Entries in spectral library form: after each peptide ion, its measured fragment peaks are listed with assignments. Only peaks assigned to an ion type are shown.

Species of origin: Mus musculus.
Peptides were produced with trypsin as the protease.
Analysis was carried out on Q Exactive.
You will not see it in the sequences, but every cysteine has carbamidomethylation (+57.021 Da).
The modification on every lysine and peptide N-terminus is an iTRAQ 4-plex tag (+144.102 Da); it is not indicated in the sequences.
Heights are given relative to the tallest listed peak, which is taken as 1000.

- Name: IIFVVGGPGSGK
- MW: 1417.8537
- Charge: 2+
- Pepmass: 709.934
120.081  52 = imm(F)
145.108  655 = intact tag
219.149  33 = internal FV-CO
230.198  197 = a1
233.165  26 = internal IF-CO
247.144  30 = internal FV
258.193  586 = b1
261.160  62 = internal IF
291.215  339 = y1
343.283  47 = a2
348.236  363 = y2
371.277  575 = b2
417.258  32 = y3-H2O
435.269  229 = y3
490.351  310 = a3
492.290  104 = y4
518.346  919 = b3
571.332  70 = y5-H2O
589.343  743 = y5
589.419  72 = a4
617.415  288 = b4
628.355  47 = y6-H2O
646.365  462 = y6
685.376  89 = y7-H2O
703.386  1000 = y7
716.483  35 = b5
784.445  55 = y8-H2O
802.455  586 = y8
901.524  210 = y9
1048.592  184 = y10
1128.649  34 = b11
1161.675  86 = y11
Certainty: secure, 99%

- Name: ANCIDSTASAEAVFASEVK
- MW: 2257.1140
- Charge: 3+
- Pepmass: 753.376
120.081  346 = imm(F)
145.109  277 = intact tag
288.118  146 = internal SAE
291.215  1000 = y1
390.283  439 = y2
490.220  223 = b3
519.327  136 = y3
603.305  245 = b4
606.359  561 = y4
677.394  401 = y5
718.333  463 = b5
787.356  158 = b6-H2O
805.363  174 = b6
824.465  508 = y6
888.403  213 = b7-H2O
906.413  215 = b7
923.531  153 = y7
977.448  135 = b8
1046.468  322 = b9-H2O
1064.480  134 = b9
1117.501  141 = b10-H2O
Certainty: secure, 99%

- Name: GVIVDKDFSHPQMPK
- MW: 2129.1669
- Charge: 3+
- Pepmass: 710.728
110.071  218 = imm(H)
145.108  355 = intact tag
174.134  46 = a1
198.123  43 = internal PQ-CO
202.130  136 = b1
226.119  204 = internal PQ
273.204  141 = a2
291.215  436 = y1
301.199  321 = b2
357.159  51 = internal PQM
372.713  43 = y5 2+
386.288  85 = a3
388.234  56 = internal DK
388.267  1000 = y2
414.283  215 = b3
508.305  178 = b7 2+
513.352  51 = b4
519.308  202 = y3
581.839  49 = b8 2+
602.324  44 = internal VDKD
616.349  69 = b9-H2O 2+
625.355  55 = b9 2+
628.380  114 = b5
647.367  37 = y4
744.420  301 = y5
751.906  46 = y10 2+
1015.602  104 = b7
Certainty: secure, 99%

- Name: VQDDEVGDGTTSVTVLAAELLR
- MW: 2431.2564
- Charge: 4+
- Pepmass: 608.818
102.055  124 = imm(E)
145.109  430 = intact tag
175.119  228 = y1
230.077  72 = internal GDG
244.178  83 = b1
288.203  70 = y2
372.236  95 = b2
401.287  147 = y3
487.264  196 = b3
530.330  210 = y4
601.367  414 = y5
602.291  472 = b4
672.405  536 = y6
703.338  114 = a5
731.334  1000 = b5
785.489  442 = y7
830.401  151 = b6
884.556  143 = y8
887.425  56 = b7
985.604  297 = y9
1002.449  77 = b8
1084.673  90 = y10
1171.704  110 = y11
Certainty: secure, 99%

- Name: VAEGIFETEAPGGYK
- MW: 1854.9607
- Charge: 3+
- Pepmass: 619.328
102.055  137 = imm(E)
120.081  327 = imm(F)
127.087  26 = internal PG-CO
136.076  89 = imm(Y)
145.109  117 = intact tag
155.081  61 = internal PG
203.103  41 = internal ET-CO
212.103  69 = internal PGG
213.087  149 = internal ET-H2O
231.097  93 = internal ET
244.177  74 = b1
249.123  29 = internal FE-CO
277.118  112 = internal FE
291.215  408 = y1
315.214  48 = b2
333.191  409 = y5 2+
444.258  143 = b3
454.279  127 = y2
501.279  685 = b4
511.300  224 = y3
568.321  605 = y4
586.369  225 = a5
614.363  958 = b5
665.374  1000 = y5
733.438  53 = a6
736.412  156 = y6
743.419  32 = b6-H2O
761.432  350 = b6
890.475  180 = b7
973.512  120 = b8-H2O
991.525  32 = b8
Certainty: secure, 99%